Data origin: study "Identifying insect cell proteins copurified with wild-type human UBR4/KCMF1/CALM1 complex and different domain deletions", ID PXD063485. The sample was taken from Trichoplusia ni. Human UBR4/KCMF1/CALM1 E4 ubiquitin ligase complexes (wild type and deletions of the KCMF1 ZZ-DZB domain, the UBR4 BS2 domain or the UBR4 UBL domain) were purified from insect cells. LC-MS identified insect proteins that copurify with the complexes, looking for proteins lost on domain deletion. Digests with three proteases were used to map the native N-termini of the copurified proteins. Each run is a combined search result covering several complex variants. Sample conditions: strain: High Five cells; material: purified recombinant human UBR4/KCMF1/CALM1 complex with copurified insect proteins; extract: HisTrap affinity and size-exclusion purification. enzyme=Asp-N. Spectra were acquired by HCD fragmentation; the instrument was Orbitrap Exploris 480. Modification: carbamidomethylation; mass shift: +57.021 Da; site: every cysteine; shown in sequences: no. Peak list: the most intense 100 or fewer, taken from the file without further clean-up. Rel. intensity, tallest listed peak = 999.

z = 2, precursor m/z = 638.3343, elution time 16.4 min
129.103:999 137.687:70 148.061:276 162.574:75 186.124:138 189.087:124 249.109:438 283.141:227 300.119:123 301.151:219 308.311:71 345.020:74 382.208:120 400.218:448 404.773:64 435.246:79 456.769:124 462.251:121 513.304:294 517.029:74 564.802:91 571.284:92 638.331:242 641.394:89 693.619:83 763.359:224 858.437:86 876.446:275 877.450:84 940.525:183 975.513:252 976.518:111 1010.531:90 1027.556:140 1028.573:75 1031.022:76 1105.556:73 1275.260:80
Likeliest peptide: DGKVIKNNASTE, fairly high
Error: +5.8 ppm | Backbone bonds with an ion: 8 of 11 | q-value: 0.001 | From protein: 60S ribosomal protein L3 (LOC113506956, A0A7E5WYP5) | Location: 295-306 | Measured neutral mass: 1274.654 Da | Stretches of unproven order: D1-K3
Fragment assignments: [(148.061, "y1"), (249.109, "y2"), (763.359, "y7"), (876.446, "y8"), (975.513, "y9"), (301.151, "b3"), (400.218, "b4"), (513.304, "b5"), (641.394, "b6"), (435.246, "b8^2"), (940.525, "b9"), (1027.556, "b10"), (564.802, "b11^2"), (858.437, "y8-18"), (283.141, "b3-18"), (382.208, "b4-18"), (462.251, "b9-17^2"), (1010.531, "b10-17"), (638.331, "precursor^2"), (186.124, "GK internal"), (189.087, "ST internal"), (877.450, "y8 13C"), (976.518, "y9 13C")]